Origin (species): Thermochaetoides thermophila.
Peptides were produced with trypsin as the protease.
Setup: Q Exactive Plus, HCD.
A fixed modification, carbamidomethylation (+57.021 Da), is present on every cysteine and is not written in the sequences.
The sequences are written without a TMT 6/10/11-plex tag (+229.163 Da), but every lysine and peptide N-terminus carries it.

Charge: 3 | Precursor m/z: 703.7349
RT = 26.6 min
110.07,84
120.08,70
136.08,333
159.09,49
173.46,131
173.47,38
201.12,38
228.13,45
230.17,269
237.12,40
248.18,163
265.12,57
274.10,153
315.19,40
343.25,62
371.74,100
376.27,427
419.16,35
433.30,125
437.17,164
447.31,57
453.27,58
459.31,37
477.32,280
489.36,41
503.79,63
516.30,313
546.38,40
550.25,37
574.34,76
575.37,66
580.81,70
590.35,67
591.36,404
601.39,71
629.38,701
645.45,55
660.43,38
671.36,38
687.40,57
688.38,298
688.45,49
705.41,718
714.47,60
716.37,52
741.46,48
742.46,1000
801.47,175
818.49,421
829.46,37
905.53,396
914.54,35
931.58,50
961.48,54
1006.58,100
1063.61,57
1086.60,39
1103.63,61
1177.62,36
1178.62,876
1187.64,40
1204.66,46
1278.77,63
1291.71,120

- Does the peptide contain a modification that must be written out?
  Negative.

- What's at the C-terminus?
  K = lysine.

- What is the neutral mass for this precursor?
  It comes to 2108.183 Da, via (m/z − 1.00728) × 3.

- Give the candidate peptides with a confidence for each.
    TGQILYTGDILNNTK, 0.99

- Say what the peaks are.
  136.08 imm(Y) | 228.13 int(LN) | 230.17 cleaved tag | 237.12 int(YT-28) | 265.12 int(YT) | 274.10 int(TGD) | 376.27 y1 | 437.17 int(YTGD) | 459.31 y2-18 | 477.32 y2 | 516.30 b3 | 574.34 y3-17 | 591.36 y3 | 601.39 a4 | 629.38 b4 | 687.40 y4-18 | 688.38 y4-17 | 705.41 y4 | 714.47 a5 | 742.46 b5 | 801.47 y5-17 | 818.49 y5 | 905.53 b6 | 914.54 y6-17 | 931.58 y6 | 1006.58 b7 | 1063.61 b8 | 1086.60 y8-17 | 1103.63 y8 | 1178.62 b9 | 1187.64 y9-17 | 1291.71 b10

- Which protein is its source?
  Nucleoporin NUP120 (NUP120, G0S0E7, Chaetomium thermophilum), residues 292 to 306.

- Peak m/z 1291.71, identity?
  At m/z 1291.71 the ion is b10, which denotes the first 10 residues (TGQILYTGDI), charge 1+.